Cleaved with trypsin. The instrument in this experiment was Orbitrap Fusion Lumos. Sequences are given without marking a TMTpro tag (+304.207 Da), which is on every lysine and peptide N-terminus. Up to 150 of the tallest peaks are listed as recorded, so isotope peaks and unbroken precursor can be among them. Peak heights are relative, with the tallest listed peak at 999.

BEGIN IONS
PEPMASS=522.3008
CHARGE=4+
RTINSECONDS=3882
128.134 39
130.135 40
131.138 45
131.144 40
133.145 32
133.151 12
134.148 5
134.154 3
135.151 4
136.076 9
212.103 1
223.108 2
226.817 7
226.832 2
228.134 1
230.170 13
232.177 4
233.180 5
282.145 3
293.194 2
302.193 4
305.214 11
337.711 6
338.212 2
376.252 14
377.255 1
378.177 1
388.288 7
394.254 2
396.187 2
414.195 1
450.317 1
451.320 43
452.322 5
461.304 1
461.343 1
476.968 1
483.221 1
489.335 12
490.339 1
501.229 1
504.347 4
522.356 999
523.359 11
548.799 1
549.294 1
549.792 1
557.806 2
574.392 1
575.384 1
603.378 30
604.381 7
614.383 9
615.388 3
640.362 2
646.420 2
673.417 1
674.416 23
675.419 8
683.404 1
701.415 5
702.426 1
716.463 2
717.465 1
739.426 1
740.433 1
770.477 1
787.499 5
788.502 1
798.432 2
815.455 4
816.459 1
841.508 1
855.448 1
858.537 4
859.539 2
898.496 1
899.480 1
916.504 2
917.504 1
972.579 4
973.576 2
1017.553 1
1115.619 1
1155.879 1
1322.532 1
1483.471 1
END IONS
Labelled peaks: 451.320: y1+ +K | 614.383: y2+ +Y | 701.415: y3+ +S | 815.455: y4+ +N | 916.504: y5+ +T | 1017.553: y6+ +T | 557.806: y7++ +P | 376.252: b1+ +A | 489.335: b2+ +I | 603.378: b3+ +N | 674.416: b4+ +A | 787.499: b5+ +L | 858.537: b6+ +A | 972.579: b7+ +N | 683.404: y3-H2O+ | 798.432: y4-NH3+ | 898.496: y5-H2O+ | 899.480: y5-NH3+ | 548.799: y7-H2O++ | 549.294: y7-NH3++ | 770.477: b5-NH3+ | 841.508: b6-NH3+ | 461.343: a2+ | 575.384: a3+ | 646.420: a4+ | 212.103: int NP | 228.134: int IN | 414.195: int NPTT | 501.229: int PTTNS | 136.076: immonium Y | 305.214: intact tag | 128.134: tag reporter | 130.135: tag reporter | 131.138: tag reporter | 131.144: tag reporter | 133.145: tag reporter | 133.151: tag reporter | 134.148: tag reporter | 134.154: tag reporter | 135.151: tag reporter | 377.255: b1+ isotope | 452.322: y1+ isotope | 490.339: b2+ isotope | 549.792: y7-NH3++ isotope | 604.381: b3+ isotope | 615.388: y2+ isotope | 675.419: b4+ isotope | 788.502: b5+ isotope | 816.459: y4+ isotope | 859.539: b6+ isotope | 917.504: y5+ isotope | 973.576: b7+ isotope
Peptide: AINALANPTTNSYK
Confidence: very strong, 99%
Formula: C80[13C]14H154N20[15N]4O28; Monoisotopic mass: 2085.1715 Da; Error: +1.2 ppm; Explained intensity: 29%; Bond coverage: 13 of 13; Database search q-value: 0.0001